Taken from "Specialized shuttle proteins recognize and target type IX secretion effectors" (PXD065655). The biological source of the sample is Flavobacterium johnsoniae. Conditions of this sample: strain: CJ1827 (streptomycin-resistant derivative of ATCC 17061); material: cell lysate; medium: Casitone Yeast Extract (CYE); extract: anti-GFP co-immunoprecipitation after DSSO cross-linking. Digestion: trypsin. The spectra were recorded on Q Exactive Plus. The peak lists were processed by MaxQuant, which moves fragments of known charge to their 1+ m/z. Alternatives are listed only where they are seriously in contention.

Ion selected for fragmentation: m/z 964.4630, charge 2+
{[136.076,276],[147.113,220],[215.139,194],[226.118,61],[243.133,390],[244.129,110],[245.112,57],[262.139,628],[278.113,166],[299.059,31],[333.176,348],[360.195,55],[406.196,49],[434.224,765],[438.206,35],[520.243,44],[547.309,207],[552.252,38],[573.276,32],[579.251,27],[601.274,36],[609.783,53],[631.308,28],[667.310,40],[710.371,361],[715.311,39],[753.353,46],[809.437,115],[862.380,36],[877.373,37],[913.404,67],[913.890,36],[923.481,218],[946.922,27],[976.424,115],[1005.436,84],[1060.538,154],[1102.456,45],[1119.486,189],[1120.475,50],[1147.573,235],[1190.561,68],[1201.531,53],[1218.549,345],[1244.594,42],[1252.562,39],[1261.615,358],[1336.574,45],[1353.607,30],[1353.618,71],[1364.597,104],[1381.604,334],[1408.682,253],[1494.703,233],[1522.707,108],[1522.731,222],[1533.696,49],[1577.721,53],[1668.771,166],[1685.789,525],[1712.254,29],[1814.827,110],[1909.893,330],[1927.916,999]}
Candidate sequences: no peptide assigned